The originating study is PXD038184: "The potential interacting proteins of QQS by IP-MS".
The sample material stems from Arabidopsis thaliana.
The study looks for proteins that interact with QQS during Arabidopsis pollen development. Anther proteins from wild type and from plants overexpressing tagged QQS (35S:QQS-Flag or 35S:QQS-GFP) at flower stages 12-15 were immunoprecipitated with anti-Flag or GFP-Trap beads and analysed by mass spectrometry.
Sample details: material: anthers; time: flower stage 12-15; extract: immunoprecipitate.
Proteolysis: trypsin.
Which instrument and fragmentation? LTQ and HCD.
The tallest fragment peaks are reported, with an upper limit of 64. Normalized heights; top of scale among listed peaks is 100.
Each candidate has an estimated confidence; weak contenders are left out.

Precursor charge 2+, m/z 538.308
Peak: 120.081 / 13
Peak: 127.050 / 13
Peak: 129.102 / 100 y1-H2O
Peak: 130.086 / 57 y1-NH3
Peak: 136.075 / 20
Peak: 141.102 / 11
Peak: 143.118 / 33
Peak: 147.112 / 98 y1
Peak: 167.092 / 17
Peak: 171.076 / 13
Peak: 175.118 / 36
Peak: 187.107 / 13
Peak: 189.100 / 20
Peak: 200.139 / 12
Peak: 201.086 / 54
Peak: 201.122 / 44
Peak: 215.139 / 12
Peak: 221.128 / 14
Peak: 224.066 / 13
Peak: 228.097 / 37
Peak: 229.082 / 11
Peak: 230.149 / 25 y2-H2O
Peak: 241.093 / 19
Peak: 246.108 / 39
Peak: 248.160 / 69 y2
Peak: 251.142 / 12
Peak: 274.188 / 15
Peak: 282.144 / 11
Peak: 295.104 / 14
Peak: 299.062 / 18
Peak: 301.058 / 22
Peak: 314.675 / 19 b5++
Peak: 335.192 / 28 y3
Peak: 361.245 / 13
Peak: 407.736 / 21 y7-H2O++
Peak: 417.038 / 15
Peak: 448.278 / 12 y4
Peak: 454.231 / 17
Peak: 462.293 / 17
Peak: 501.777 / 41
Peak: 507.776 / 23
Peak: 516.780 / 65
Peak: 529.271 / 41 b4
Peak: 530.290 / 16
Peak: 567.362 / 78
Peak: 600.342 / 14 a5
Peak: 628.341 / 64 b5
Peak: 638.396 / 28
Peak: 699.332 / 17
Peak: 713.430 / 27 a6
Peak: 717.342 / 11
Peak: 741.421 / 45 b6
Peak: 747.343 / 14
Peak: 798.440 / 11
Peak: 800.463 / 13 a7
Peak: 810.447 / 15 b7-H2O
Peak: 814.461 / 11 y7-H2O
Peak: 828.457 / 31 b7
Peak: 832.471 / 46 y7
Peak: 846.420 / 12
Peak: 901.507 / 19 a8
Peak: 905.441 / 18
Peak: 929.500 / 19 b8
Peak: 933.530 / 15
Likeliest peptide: RSD(cam)IVISTK [0.55]; or (cam)-RSDIVISTK [0.20]
Localization is not certain.